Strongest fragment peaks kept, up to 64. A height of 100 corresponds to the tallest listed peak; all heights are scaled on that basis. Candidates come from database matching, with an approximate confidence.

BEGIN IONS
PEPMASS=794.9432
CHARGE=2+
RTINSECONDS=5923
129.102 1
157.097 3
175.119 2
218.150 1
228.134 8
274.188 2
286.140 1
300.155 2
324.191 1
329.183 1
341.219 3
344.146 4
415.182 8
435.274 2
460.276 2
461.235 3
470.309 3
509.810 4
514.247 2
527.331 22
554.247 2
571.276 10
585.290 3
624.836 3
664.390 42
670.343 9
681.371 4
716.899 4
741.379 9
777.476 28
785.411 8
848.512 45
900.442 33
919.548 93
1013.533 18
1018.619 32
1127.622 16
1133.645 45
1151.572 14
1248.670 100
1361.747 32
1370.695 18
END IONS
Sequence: [Carbamyl]-LALDDVAALHGPVVR (confidence 75%); or other (confidence 25%)
Measured neutral mass: 1587.872 Da
Annotated peaks: a1 at 129.102, b1 at 157.097, y1 at 175.119, b2 at 228.134, y2 at 274.188, DVA internal at 286.140, ALD internal at 300.155, b3 at 341.219, LDD internal at 344.146, ALDD internal at 415.182, y9^2+ at 460.276, y4 at 470.309, y10^2+ at 509.810, y5 at 527.331, b5 at 571.276, y12^2+ at 624.836, y6 at 664.390, b6 at 670.343, y14^2+ at 716.899, b7 at 741.379, y7 at 777.476, y8 at 848.512, y9 at 919.548, y10 at 1018.619, y11 at 1133.645, y12 at 1248.670, y13 at 1361.747

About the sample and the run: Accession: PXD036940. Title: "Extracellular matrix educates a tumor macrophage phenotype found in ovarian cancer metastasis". Sample from Homo sapiens. enzyme=trypsin. What were the spectra measured on? Q Exactive.